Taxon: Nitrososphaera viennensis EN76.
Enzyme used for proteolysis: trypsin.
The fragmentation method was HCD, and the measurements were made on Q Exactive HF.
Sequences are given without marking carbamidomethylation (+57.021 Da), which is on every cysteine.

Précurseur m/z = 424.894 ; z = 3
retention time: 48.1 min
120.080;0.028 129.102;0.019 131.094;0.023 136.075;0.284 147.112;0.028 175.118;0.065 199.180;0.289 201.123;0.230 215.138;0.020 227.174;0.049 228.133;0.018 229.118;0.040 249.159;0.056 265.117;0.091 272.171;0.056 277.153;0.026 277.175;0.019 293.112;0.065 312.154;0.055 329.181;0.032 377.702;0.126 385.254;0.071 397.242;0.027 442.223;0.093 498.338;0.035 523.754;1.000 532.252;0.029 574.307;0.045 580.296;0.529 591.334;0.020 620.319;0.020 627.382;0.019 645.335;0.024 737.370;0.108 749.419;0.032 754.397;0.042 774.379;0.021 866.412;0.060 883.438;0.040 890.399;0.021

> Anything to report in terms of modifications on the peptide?
No modifications to list.

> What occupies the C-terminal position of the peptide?
Arginine, symbol R.

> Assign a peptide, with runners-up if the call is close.
* LLYEYYRPR (99%)

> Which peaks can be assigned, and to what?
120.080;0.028[unknown] 129.102;0.019[unknown] 131.094;0.023[unknown] 136.075;0.284[Y immonium] 147.112;0.028[unknown] 175.118;0.065[y1] 199.180;0.289[a2] 201.123;0.230[unknown] 215.138;0.020[unknown] 227.174;0.049[b2] 228.133;0.018[unknown] 229.118;0.040[unknown] 249.159;0.056[int. LY-CO] 265.117;0.091[int. YE-CO] 272.171;0.056[y2] 277.153;0.026[int. LY] 277.175;0.019[unknown] 293.112;0.065[int. YE] 312.154;0.055[unknown] 329.181;0.032[unknown] 377.702;0.126[y5++] 385.254;0.071[unknown] 397.242;0.027[unknown] 442.223;0.093[y6++] 498.338;0.035[unknown] 523.754;1.000[y7++] 532.252;0.029[unknown] 574.307;0.045[y4-NH3] 580.296;0.529[y8++] 591.334;0.020[y4] 620.319;0.020[unknown] 627.382;0.019[unknown] 645.335;0.024[unknown] 737.370;0.108[y5-NH3] 749.419;0.032[unknown] 754.397;0.042[y5] 774.379;0.021[unknown] 866.412;0.060[y6-NH3] 883.438;0.040[y6] 890.399;0.021[unknown]